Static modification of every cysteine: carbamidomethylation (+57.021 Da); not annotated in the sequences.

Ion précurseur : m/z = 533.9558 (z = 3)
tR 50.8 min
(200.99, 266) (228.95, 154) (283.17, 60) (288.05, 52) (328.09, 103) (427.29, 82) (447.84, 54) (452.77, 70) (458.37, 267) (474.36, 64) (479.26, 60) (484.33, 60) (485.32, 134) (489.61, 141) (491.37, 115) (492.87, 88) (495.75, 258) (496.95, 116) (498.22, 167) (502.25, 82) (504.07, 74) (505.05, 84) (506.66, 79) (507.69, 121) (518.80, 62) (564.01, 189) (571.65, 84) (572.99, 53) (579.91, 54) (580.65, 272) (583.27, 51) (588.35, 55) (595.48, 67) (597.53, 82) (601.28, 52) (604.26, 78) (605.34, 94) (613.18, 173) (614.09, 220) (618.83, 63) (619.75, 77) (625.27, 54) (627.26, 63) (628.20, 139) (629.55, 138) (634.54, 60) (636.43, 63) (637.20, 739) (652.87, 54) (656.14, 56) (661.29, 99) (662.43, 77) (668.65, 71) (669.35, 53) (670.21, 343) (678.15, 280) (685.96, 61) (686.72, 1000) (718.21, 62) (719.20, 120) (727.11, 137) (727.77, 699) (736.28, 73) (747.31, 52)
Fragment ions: 228.95 b2, 328.09 b3, 427.29 b7²⁺, 495.75 y12³⁺, 580.65 y9²⁺, 605.34 b10²⁺, 637.20 y10²⁺, 670.21 b11²⁺, 686.72 y11²⁺, 727.77 b12²⁺, 747.31 y6
Possible sequences: {"DLVLKQRPKMEDQ": 0.99}
Elemental formula: C68H118N20O22S
Error: +0.3 ppm
Cleavages seen: 8 of 12
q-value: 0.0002
Source protein: Probable secretory pathway GDP dissociation inhibitor 1 (gdi1, Q10305)
Location: 428-440
Species: Schizosaccharomyces pombe
Observed mass: 1598.846 Da
Order not fixed by the main ion series: K5-R7, P8-M10

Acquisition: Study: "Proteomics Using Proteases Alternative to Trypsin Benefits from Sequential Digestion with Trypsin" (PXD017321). The sample was sourced from Schizosaccharomyces pombe OY26. Sample conditions: strain: oy26; material: whole cell lysate; extract: in-gel digest with AspN. Enzyme used for proteolysis: Asp-N. MS2 spectra: CID, acquired on LTQ Orbitrap Elite. Fragments were measured at unit resolution, so match them within 0.5 m/z.